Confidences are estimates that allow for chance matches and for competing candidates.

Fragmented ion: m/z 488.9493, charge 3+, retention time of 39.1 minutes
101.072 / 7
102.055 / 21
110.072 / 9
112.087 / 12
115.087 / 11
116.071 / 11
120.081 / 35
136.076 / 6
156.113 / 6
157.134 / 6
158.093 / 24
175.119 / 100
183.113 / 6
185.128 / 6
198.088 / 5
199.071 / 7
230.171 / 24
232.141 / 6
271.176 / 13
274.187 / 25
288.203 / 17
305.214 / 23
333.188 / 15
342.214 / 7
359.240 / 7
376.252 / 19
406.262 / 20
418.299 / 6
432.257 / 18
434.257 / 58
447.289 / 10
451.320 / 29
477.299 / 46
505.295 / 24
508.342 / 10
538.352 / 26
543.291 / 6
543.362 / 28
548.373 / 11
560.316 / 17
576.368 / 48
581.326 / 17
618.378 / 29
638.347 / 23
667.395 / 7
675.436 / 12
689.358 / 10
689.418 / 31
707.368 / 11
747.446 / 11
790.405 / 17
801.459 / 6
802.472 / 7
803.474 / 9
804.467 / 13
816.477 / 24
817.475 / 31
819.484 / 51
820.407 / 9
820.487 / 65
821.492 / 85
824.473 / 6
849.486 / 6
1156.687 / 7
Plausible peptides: {"(tmtpro)-TAVVTEQVTGR": "firm"}
Modified residues: a TMTpro tag on the N-terminus
Monoisotopic mass: 1463.8268 Da
Mass error: -0.5 ppm
Explained intensity: 32%
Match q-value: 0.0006
From protein: Aldose 1-epimerase (T23J7.130, Q9STT3)
Residues: 274-284
Observed mass: 1463.826 Da
Order taken from the database: none
Ions assigned:
101.072 / 7 "Q immonium"
102.055 / 21 "E immonium"
110.072 / 9 "n/a"
112.087 / 12 "R-NH3 immonium"
115.087 / 11 "n/a"
116.071 / 11 "n/a"
120.081 / 35 "n/a"
136.076 / 6 "n/a"
156.113 / 6 "n/a"
157.134 / 6 "n/a"
158.093 / 24 "y1-NH3"
175.119 / 100 "y1"
183.113 / 6 "n/a"
185.128 / 6 "n/a"
198.088 / 5 "n/a"
199.071 / 7 "n/a"
230.171 / 24 "n/a"
232.141 / 6 "y2"
271.176 / 13 "n/a"
274.187 / 25 "n/a"
288.203 / 17 "n/a"
305.214 / 23 "whole tag"
333.188 / 15 "y3"
342.214 / 7 "n/a"
359.240 / 7 "n/a"
376.252 / 19 "n/a"
406.262 / 20 "b1"
418.299 / 6 "n/a"
432.257 / 18 "y4"
434.257 / 58 "n/a"
447.289 / 10 "n/a"
451.320 / 29 "n/a"
477.299 / 46 "b2"
505.295 / 24 "n/a"
508.342 / 10 "n/a"
538.352 / 26 "n/a"
543.291 / 6 "y5-NH3"
543.362 / 28 "n/a"
548.373 / 11 "a3"
560.316 / 17 "y5"
576.368 / 48 "b3"
581.326 / 17 "n/a"
618.378 / 29 "n/a"
638.347 / 23 "n/a"
667.395 / 7 "n/a"
675.436 / 12 "b4"
689.358 / 10 "y6"
689.418 / 31 "n/a"
707.368 / 11 "n/a"
747.446 / 11 "n/a"
790.405 / 17 "y7"
801.459 / 6 "n/a"
802.472 / 7 "n/a"
803.474 / 9 "n/a"
804.467 / 13 "n/a"
816.477 / 24 "n/a"
817.475 / 31 "n/a"
819.484 / 51 "n/a"
820.407 / 9 "n/a"
820.487 / 65 "n/a"
821.492 / 85 "n/a"
824.473 / 6 "n/a"
849.486 / 6 "n/a"
1156.687 / 7 "n/a"

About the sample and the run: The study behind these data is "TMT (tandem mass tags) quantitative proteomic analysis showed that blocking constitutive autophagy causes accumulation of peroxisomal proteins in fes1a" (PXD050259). Material from Arabidopsis thaliana was analysed. The sample: material: seedlings; medium: MS solid medium. Proteolytic enzyme: trypsin. Spectra were recorded on Q Exactive HF using HCD fragmentation.